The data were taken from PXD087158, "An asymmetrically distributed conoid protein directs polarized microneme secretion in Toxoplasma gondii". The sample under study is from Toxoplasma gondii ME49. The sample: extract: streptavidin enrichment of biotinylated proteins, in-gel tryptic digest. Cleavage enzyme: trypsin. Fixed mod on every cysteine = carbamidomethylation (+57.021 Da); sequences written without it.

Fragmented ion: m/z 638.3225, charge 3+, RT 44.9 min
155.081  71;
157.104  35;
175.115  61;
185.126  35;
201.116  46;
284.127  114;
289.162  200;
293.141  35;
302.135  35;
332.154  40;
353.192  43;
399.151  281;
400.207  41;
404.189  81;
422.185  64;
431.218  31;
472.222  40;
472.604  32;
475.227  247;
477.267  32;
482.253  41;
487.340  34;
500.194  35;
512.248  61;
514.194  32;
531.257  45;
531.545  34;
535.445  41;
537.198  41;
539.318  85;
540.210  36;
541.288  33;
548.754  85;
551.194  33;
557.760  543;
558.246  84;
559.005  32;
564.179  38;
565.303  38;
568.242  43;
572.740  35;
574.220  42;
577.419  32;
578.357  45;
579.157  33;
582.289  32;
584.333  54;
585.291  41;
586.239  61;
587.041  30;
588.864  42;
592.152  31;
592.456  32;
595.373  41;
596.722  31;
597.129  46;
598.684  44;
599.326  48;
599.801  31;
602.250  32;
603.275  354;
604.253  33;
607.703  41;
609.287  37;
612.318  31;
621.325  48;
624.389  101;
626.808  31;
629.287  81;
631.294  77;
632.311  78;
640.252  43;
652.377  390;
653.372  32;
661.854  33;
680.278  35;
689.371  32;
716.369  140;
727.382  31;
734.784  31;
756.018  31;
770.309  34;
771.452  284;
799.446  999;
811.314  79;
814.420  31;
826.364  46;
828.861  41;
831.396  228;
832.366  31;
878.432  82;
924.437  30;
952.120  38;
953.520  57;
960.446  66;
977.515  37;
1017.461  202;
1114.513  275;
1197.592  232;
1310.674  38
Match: RPVEGLFPGEDLQADNR
Certainty: 99%
Alternative assignments: none found
Elemental formula: C82H129N25O28
Precursor mass error: +0.9 ppm
Bonds covered: 10 of 16
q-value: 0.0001
Precursor neutral mass: 1911.946 Da
Order not fixed by the main ion series: R1-L6, N16-R17
Annotated peaks:
155.081: internal-PG
289.162: y2
293.141: y5-H2O^2+
399.151: internal-PGED
404.189: y3
475.227: y4
477.267: b9^2+
548.754: y10-H2O^2+
557.760: y10^2+
631.294: y11^2+
652.377: b6
716.369: y6
771.452: a7
799.446: b7
831.396: y7
953.520: b9
960.446: y8
1017.461: y9
1114.513: y10
1197.592: b11
1310.674: b12